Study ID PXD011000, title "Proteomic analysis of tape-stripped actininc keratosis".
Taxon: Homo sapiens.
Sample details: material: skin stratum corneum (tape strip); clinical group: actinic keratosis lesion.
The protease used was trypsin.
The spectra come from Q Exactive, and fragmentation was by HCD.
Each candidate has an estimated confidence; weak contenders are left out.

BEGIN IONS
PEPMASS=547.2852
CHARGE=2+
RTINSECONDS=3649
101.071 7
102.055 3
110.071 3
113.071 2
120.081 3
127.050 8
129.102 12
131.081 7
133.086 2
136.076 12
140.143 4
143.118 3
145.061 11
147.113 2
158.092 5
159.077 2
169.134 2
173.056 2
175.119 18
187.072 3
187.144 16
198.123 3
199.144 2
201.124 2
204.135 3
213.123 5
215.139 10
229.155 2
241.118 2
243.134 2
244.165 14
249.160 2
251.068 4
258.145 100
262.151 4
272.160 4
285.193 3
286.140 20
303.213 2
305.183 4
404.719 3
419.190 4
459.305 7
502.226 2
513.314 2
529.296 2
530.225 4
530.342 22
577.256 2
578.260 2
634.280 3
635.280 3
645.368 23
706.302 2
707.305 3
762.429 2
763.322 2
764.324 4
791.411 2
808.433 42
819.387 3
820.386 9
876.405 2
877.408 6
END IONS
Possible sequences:
* (+57.02)-DLYDAGVKR (0.80)
* D(+57.02)LYDAGVKR (0.10)
Same sequence; the site is what is uncertain.
Neutral mass: 1092.556 Da
Fragment annotation for the first candidate:
  175.119 y1+
  303.213 y2+
  459.305 y4+
  530.342 y5+
  645.368 y6+
  808.433 y7+
  404.719 y7++
  173.056 b1+
  286.140 b2+
  158.092 y1-NH3+
  513.314 y5-NH3+
  791.411 y7-NH3+
  145.061 a1+
  258.145 a2+
  159.077 internal-DA-CO
  187.072 internal-DA
  285.193 internal-GVK
  136.076 imm Y